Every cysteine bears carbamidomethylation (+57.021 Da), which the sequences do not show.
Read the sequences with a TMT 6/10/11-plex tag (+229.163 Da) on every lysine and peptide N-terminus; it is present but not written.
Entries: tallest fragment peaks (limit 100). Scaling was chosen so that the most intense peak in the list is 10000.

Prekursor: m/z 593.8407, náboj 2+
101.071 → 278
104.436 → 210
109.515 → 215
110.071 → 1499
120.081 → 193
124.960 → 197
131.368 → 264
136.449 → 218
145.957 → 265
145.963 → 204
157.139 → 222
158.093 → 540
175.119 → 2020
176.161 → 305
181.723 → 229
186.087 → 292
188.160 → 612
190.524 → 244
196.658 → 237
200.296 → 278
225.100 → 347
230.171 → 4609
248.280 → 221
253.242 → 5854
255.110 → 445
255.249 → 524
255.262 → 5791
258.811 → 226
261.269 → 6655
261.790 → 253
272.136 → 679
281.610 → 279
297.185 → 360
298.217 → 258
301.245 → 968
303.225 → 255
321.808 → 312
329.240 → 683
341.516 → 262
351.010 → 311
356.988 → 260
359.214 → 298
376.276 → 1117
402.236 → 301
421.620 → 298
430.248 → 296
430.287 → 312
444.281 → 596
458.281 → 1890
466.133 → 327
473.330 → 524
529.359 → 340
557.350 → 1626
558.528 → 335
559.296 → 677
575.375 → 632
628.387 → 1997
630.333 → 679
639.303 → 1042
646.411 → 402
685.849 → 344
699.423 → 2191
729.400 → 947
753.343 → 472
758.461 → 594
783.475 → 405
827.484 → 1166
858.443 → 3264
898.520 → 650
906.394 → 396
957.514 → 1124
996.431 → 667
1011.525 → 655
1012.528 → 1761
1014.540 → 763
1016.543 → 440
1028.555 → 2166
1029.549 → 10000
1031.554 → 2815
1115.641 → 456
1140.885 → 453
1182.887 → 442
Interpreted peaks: 175.12 -> y1 +R, 559.30 -> y5, 630.33 -> y6 +A, 729.40 -> y7 +V, 858.44 -> y8 +E, 329.24 -> b1 +V, 458.28 -> b2 +E, 557.35 -> b3 +V, 628.39 -> b4 +A, 699.42 -> b5 +A, 827.48 -> b6 +Q, 898.52 -> b7 +A, 158.09 -> y1-17, 272.14 -> y2-17, 301.25 -> a1, 430.29 -> a2, 529.36 -> a3, 101.07 -> imm(Q), 230.17 -> cleaved tag
Call: VEVAAQANR
Confidence in the match: 99%
Lower-ranked matches: none
Modifications: only the fixed ones
Mass error: -0.0 ppm
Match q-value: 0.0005
Protein: 14-3-3 protein gamma/eta (MGAL_10B084759, A0A8B6CDR3)
Position in protein: 135-143
Taxon: Mytilus galloprovincialis
Precursor neutral mass: 1185.667 Da

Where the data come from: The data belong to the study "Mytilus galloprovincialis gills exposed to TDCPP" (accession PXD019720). The sample is from Mytilus galloprovincialis. Conditions of this sample: run type: fraction series; material: gills; mixed conditions: control, solvent control (acetone) and TDCPP 10 µg/L at 7 and 28 days; extract: high pH reversed-phase peptide fraction; fraction: fraction 3. Digestion protease: trypsin. The instrument used was LTQ Orbitrap Elite.